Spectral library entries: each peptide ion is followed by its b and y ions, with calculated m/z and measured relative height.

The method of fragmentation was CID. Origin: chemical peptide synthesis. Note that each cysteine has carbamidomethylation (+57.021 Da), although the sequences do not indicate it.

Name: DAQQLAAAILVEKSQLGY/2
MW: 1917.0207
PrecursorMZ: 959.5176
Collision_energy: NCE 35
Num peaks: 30
352.187 40 y3+
480.245 20 y4+
556.273 40 b5+
567.277 50 y5+
610.848 10 y11++
627.310 40 b6+
676.383 40 b13++
681.885 30 y13++
695.372 230 y6+
698.347 60 b7+
719.899 30 b14++
769.384 160 b8+
783.928 240 b15++
824.415 280 y7+
840.470 999 b16++
866.486 30 y16++
868.981 410 b17++
882.468 310 b9+
923.483 260 y8+
995.552 240 b10+
1036.567 270 y9+
1094.620 240 b11+
1149.651 100 y10+
1220.688 70 y11+
1223.663 150 b12+
1291.726 60 y12+
1351.758 40 b13+
1362.763 40 y13+
1438.790 50 b14+
1566.849 120 b15+

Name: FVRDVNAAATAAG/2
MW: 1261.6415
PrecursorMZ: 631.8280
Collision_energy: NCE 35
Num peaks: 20
218.114 12 y3+
319.161 37 y4+
390.198 37 y5+
403.245 25 b3+
461.235 12 y6+
472.751 49 b9++
508.760 37 y11++
518.272 25 b4+
523.275 185 b10++
532.273 37 y7+
558.793 826 b11++
594.312 999 b12++
617.341 37 b5+
646.315 12 y8+
731.383 37 b6+
802.421 49 b7+
873.458 86 b8+
944.495 123 b9+
1045.542 74 b10+
1116.580 25 b11+

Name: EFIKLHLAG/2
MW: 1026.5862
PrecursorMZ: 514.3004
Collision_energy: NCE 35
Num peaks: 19
147.076 34 y2+
199.113 34 y4++
260.160 125 y3+
277.118 238 b2+
319.703 68 y6++
376.245 204 y7++
384.724 68 b6++
390.202 102 b3+
397.219 227 y4+
441.266 284 b7++
449.779 216 y8++
476.784 999 b8++
518.297 11 b4+
631.381 79 b5+
638.398 443 y6+
751.482 715 y7+
768.440 295 b6+
881.524 114 b7+
898.551 23 y8+

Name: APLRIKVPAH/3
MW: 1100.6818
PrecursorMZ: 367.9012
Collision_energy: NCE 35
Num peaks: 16
156.077 314 y1+
169.097 57 b2+
212.121 57 y4++
324.167 342 y3+
332.711 29 y6++
340.234 200 b6++
389.769 457 b7++
410.761 86 y7++
423.235 200 y4+
438.282 143 b4+
467.303 685 y8++
473.813 371 b9++
515.830 999 y9++
551.330 57 y5+
679.461 86 b6+
778.530 57 b7+

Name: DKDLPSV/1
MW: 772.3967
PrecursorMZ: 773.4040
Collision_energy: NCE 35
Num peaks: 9
244.129 30 b2+
302.171 220 y3+
359.156 80 b3+
415.255 90 y4+
472.240 999 b4+
530.282 10 y5+
569.293 100 b5+
656.325 120 b6+
658.377 90 y6+

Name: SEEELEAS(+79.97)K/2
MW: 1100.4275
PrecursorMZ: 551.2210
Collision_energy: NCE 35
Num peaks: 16
217.082 699 b2+
314.111 130 y2+
346.124 240 b3+
378.662 10 y6++
385.148 350 y3+
443.184 100 y7++
475.167 370 b4+
507.705 70 y8++
514.191 250 y4+
588.251 220 b5+
627.275 430 y5+
717.294 210 b6+
756.318 250 y6+
788.331 370 b7+
885.360 999 y7+
955.329 20 b8+

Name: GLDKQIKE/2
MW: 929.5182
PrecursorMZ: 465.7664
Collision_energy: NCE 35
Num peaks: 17
148.060 100 y1+
171.113 130 b2+
259.153 50 y4++
276.155 260 y2+
286.140 70 b3+
323.200 100 y5++
380.714 280 y6++
389.239 80 y3+
392.240 140 b7++
414.235 60 b4+
437.256 60 y7++
517.298 90 y4+
542.293 120 b5+
645.393 140 y5+
655.377 999 b6+
760.420 280 y6+
783.472 210 b7+

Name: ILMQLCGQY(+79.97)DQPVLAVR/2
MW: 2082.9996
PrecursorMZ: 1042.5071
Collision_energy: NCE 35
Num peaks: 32
345.224 180 y3+
358.216 20 b3+
458.309 210 y4+
486.274 100 b4+
557.377 40 y5+
570.776 10 y9++
599.359 150 b5+
634.805 10 y10++
654.430 999 y6+
663.316 10 y11++
743.331 40 y12++
759.389 170 b6+
782.488 290 y7+
799.873 80 y13++
816.411 40 b7+
863.903 210 y14++
897.515 140 y8+
929.423 410 y15++
944.469 150 b8+
985.965 170 y16++
1140.545 240 y9+
1187.499 150 b9+
1268.604 30 y10+
1302.526 230 b10+
1325.625 649 y11+
1430.584 450 b11+
1485.656 200 y12+
1598.740 120 y13+
1626.706 160 b13+
1739.790 200 b14+
1810.827 140 b15+
1909.895 150 b16+

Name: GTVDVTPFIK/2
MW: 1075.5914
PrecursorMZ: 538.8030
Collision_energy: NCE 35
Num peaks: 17
159.076 20 b2+
258.145 40 b3+
260.197 20 y2+
373.172 170 b4+
407.265 20 y3+
410.234 10 y7++
459.768 719 y8++
472.240 539 b5+
504.318 549 y4+
510.292 190 y9++
573.288 250 b6+
605.366 999 y5+
704.434 380 y6+
817.409 20 b8+
819.461 709 y7+
918.529 190 y8+
930.493 150 b9+